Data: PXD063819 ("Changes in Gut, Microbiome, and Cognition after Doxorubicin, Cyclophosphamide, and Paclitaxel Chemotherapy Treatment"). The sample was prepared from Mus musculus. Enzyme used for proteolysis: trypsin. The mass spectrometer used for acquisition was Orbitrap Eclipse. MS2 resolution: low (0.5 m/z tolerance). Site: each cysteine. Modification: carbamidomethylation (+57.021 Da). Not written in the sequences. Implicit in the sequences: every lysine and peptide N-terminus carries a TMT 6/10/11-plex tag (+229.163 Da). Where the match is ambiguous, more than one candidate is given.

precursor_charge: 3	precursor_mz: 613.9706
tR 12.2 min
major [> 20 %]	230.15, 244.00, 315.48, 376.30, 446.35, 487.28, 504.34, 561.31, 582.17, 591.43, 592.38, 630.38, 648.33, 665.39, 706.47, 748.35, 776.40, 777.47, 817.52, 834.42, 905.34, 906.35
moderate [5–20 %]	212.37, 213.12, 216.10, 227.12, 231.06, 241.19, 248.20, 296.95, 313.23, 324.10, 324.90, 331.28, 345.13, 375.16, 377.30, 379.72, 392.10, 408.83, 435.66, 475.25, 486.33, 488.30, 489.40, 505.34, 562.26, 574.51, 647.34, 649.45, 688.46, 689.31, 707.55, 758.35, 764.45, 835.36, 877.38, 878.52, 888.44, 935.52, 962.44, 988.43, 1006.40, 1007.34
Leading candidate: TDDSQETQDSQK (confidence 99%)
Molecular formula: C68[13C]8H124N18[15N]2O32; Monoisotopic mass: 1838.8900 Da; Precursor error: +0.0 ppm; Share of listed intensity explained: 64%; Backbone bonds with an ion: 11 of 11; Protein match: DNA replication licensing factor MCM3 (Mcm3, P25206); Protein positions: 729-740; Organism: Mus musculus; Observed mass: 1838.890 Da; Residues whose order the peaks leave open: none
What each peak is:
* 331.28 = b1
* 376.30 = y1
* 377.30 = y1 M+1
* 446.35 = b2
* 486.33 = y2-H2O
* 504.34 = y2
* 505.34 = y2 M+1
* 561.31 = b3
* 562.26 = b3 M+1
* 591.43 = y3
* 592.38 = y3 M+1
* 648.33 = b4
* 649.45 = b4 M+1
* 688.46 = y4-H2O
* 706.47 = y4
* 707.55 = y4 M+1
* 748.35 = a5
* 758.35 = b5-H2O
* 776.40 = b5
* 777.47 = b5 M+1
* 834.42 = y5
* 835.36 = y5 M+1
* 905.34 = b6
* 906.35 = b6 M+1
* 935.52 = y6
* 988.43 = b7-H2O
* 1006.40 = b7
* 1007.34 = b7 M+1